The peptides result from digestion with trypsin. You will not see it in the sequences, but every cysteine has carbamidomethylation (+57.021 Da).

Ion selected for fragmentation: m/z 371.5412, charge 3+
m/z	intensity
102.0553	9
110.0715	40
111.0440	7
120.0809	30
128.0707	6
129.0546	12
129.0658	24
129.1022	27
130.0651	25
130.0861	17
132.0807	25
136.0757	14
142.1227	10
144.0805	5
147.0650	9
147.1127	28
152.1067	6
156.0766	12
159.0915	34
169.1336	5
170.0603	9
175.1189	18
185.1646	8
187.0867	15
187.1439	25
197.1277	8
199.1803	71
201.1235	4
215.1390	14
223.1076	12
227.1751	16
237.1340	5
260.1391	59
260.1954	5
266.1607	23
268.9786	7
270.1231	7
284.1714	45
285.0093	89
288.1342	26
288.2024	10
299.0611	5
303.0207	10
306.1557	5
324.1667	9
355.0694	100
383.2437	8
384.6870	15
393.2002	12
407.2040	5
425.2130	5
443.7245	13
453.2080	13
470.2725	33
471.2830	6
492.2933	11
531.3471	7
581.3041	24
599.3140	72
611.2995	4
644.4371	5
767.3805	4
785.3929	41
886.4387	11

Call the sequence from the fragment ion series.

With m/z 371.5412 and charge 3+, the precursor has a neutral mass of 1111.602 Da.

Reading from the C-terminal end, the y series starts at water plus a proton (19.018):
y1 147.1127: +128.0949 = K
y2 284.1714: +137.0587 = H
y3 383.2437: +99.0723 = V
y4 470.2725: +87.0288 = S
y5 599.3140: +129.0415 = E
y6 785.3929: +186.0789 = W
y7 886.4387: +101.0458 = T
Last y ion to whole peptide (MH+): 226.17 = perhaps L/I + L/I

From these steps alone: [gap 226.17]TWESVHK.

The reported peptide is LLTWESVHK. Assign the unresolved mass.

226.17 = LL (calculated 226.168)
The peptide's calculated mass is 1111.603 Da.

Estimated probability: 0.99
Fragment assignments:
- 102.0553: immonium E
- 110.0715: immonium H
- 129.1022: y1-H2O
- 130.0861: y1-NH3
- 147.1127: y1
- 159.0915: immonium W
- 199.1803: a2
- 227.1751: b2
- 266.1607: y2-H2O
- 284.1714: y2
- 306.1557: internal SVH-H2O
- 324.1667: internal SVH
- 383.2437: y3
- 384.6870: y6-NH3^2
- 393.2002: y6^2
- 443.7245: y7^2
- 453.2080: internal ESVH
- 470.2725: y4
- 581.3041: y5-H2O
- 599.3140: y5
- 767.3805: y6-H2O
- 785.3929: y6
- 886.4387: y7